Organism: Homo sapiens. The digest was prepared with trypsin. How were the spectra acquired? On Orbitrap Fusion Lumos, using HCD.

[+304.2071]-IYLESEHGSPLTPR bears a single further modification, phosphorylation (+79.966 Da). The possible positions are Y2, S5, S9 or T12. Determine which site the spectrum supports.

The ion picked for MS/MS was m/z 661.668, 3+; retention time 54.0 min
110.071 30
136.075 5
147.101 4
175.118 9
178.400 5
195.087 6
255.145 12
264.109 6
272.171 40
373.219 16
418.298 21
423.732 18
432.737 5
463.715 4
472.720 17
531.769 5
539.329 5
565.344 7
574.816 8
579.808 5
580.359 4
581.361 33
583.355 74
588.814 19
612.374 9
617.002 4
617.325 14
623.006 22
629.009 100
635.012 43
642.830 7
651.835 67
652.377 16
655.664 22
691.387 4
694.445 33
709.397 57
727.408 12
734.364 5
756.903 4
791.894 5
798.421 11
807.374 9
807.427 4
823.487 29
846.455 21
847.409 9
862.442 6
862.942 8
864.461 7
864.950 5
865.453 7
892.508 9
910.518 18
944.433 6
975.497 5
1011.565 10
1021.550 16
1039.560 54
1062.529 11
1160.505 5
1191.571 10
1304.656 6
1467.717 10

The signal assigned to y3 at 373.219 and y5 at 583.355 is compatible with S9 and not with T12. Placement on S9 fits b7++ at 588.814, b5 at 910.518 and b6 at 1039.560; placement on S5 does not. Take b2 at 581.361, b3 at 694.445 and b6 at 1039.560: this evidence fits S9 and not Y2. With the modification at S9, the peptide reads [+304.2071]-IYLESEHGS[+79.9663]PLTPR.

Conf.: high, 99%
Peak assignments:
175.12 → y1
272.17 → y2
373.22 → y3
583.36 → y5
807.37 → y7
944.43 → y8
472.72 → y8++
1160.51 → y10
418.30 → b1
581.36 → b2
694.45 → b3
823.49 → b4
910.52 → b5
1039.56 → b6
588.81 → b7++
617.33 → b8++
255.15 → y2-NH3
565.34 → y5-H2O
652.38 → y6-H3PO4
709.40 → y7-H3PO4
846.46 → y8-H3PO4
423.73 → y8-H3PO4++
463.72 → y8-H2O++
975.50 → y9-H3PO4
1062.53 → y10-H3PO4
531.77 → y10-H3PO4++
1191.57 → y11-H3PO4
1304.66 → y12-H3PO4
1467.72 → y13-H3PO4
734.36 → y13-H3PO4++
892.51 → b5-H2O
1021.55 → b6-H2O
579.81 → b7-H2O++
651.84 → b9-H3PO4++
756.90 → b11-H3PO4++
807.43 → b12-H3PO4++
847.41 → b12-H2O++
1011.57 → a6
629.01 → parent-H3PO4+++
655.66 → parent-H2O+++
195.09 → HG internal
110.07 → H immonium
136.08 → Y immonium